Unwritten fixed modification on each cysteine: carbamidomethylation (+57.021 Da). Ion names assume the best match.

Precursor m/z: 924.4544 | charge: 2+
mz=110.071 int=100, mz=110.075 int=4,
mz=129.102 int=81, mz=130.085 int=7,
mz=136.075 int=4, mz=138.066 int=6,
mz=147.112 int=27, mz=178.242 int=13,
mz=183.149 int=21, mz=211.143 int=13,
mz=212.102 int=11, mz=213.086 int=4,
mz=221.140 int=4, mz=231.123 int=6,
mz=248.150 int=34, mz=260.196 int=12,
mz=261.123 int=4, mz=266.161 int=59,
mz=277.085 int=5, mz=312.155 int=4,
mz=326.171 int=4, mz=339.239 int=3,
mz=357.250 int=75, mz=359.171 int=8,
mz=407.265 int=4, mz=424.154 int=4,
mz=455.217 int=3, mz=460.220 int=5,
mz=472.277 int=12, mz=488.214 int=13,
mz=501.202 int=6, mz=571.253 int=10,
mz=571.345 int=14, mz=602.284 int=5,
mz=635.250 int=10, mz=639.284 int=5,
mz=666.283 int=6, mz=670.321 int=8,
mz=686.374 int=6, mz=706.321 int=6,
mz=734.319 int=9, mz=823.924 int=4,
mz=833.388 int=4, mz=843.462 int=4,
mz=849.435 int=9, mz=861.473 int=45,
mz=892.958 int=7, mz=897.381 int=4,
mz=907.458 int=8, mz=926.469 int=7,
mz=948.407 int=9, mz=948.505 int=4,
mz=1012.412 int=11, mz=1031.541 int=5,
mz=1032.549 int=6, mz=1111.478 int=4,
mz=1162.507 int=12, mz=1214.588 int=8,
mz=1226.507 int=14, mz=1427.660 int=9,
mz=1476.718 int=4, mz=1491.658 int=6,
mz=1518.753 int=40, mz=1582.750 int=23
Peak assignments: {"y1 +K": 147.11, "y2 +L": 260.20, "y3 +P": 357.25, "y4 +D": 472.28, "y5 +V": 571.35, "y6 +D": 686.37, "y7 +Y": 849.44, "y8 +V": 948.51, "y13": 1582.75, "b2 +HK": 266.16, "b10²⁺": 639.28, "b12 +VD": 1491.66, "y1-H2O": 129.10, "y1-NH3": 130.09, "y3-H2O": 339.24, "y9-CH4SO": 1031.54, "y13-CH4SO": 1518.75, "b2-H2O": 248.15, "b12-CH4SO": 1427.66, "internal PL-CO": 183.15, "internal PL": 211.14, "internal PN": 212.10, "internal DP": 213.09, "internal EM(ox)": 277.09, "internal VDP": 312.16, "internal DPL": 326.17, "internal PNF": 359.17, "internal FEM(ox)": 424.15, "internal PNFE": 488.21, "internal PNFEM(ox)": 635.25, "internal PNFEM(ox)V": 734.32, "imm. H": 110.07, "imm. Y": 136.08, "y9-CH4SO+i": 1032.55}
ID: HKPNFEM(ox)VYDVDPLK
Reliability: 0.99
Molecular formula: C84H126N20O25S
Monoisotopic mass: 1846.8924 Da
Precursor error: +1.0 ppm
Intensity explained: 73%
Cleavages seen: 9 of 14
Measured neutral mass: 1846.894 Da

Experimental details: Organism of origin: Prevotella intermedia ATCC 25611 = DSM 20706. The proteins were cleaved with trypsin. The peptides were measured on Orbitrap Fusion Lumos.